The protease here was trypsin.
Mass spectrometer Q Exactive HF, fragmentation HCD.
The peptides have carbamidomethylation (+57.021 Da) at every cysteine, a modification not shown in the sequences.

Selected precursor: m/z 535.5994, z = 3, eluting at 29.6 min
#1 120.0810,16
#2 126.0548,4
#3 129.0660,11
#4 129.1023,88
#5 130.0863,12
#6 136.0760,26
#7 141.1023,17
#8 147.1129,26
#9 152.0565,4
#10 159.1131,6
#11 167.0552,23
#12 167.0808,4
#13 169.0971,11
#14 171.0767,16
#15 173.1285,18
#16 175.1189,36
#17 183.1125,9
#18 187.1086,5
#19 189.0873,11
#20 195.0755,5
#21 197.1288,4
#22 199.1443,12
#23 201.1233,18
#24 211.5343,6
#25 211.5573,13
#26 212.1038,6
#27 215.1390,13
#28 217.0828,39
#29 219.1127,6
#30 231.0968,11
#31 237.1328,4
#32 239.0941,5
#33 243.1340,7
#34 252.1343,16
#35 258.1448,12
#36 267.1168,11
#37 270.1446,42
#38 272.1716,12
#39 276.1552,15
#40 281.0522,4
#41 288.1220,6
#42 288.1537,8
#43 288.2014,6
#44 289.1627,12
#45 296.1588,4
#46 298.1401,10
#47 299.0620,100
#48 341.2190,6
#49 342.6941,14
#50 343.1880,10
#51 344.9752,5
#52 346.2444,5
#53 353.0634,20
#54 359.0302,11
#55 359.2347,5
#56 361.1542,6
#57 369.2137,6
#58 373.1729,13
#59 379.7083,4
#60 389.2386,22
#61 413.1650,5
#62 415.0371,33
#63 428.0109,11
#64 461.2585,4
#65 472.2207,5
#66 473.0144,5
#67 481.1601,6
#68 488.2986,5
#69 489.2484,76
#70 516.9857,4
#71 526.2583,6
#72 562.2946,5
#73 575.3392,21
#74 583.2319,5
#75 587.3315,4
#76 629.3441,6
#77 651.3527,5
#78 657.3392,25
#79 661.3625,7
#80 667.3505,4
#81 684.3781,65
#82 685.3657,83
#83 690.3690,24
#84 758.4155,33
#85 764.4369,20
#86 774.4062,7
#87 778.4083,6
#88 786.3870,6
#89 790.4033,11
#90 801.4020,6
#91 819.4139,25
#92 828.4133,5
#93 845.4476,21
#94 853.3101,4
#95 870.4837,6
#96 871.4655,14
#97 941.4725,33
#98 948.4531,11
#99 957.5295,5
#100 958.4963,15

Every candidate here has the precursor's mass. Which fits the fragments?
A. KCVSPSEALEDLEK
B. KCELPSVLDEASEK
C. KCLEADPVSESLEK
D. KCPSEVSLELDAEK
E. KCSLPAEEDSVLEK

Pick E, KCSLPAEEDSVLEK. Matched b and y ions by option: 3 for A, 3 for B, 3 for C, 3 for D and 10 for E.

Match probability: 0.99
Peaks accounted for:
ion	m/z
y1	147.1129
y2	276.1552
y3	389.2386
y5	575.3392
y6	690.3690
y7	819.4139
y8	948.4531
b4	489.2484
b6	657.3392
b7	786.3870
y1-H2O	129.1023
y1-NH3	130.0863
y2-H2O	258.1448
y7-H2O	801.4020
b4-NH3	472.2207
a6	629.3441